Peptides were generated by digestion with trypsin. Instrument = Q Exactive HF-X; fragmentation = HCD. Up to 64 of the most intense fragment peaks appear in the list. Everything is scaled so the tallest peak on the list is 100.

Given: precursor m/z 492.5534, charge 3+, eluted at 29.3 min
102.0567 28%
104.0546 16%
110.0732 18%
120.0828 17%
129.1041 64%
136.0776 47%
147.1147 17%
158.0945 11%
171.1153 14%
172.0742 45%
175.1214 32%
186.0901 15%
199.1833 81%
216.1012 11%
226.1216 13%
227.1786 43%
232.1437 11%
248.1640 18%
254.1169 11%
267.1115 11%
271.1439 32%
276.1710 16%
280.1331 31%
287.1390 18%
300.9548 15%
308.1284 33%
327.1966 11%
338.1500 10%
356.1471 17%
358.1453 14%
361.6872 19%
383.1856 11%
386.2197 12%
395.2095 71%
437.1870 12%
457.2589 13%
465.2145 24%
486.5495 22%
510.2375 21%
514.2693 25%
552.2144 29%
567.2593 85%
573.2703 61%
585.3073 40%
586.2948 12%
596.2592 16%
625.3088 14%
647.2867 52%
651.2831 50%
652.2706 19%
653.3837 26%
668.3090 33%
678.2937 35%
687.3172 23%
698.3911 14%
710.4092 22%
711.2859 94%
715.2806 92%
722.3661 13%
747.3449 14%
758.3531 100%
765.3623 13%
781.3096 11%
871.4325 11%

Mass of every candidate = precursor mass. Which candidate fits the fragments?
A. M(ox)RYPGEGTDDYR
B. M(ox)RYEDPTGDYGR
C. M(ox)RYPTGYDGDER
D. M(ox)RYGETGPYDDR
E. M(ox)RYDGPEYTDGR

B

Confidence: almost certain
Ion assignments:
| m/z | ion |
|---|---|
| 711.2859 | b5+ |
| 567.2593 | y5+ |
| 395.2095 | y3+ |
| 647.2867 | b5-CH4SO+ |
| 651.2831 | y6-NH3+ |
| 136.0776 | Y immonium |
| 668.3090 | y6+ |
| 175.1214 | y1+ |
| 102.0567 | E immonium |
| 486.5495 | p-H2O+++ |
| 510.2375 | y4+ |
| 356.1471 | b5++ |
| 104.0546 | M immonium |
| 596.2592 | b4+ |
| 747.3449 | y7-H2O+ |
| 765.3623 | y7+ |
| 232.1437 | y2+ |
| 383.1856 | y7++ |
| 158.0945 | y1-NH3+ |
Probably co-isolated: NGVYDM(ox)DR [z=2] - b2+ 172.0742, b3+ 271.1439, y3+ 437.1870, y4+ 552.2144, y5+ 715.2806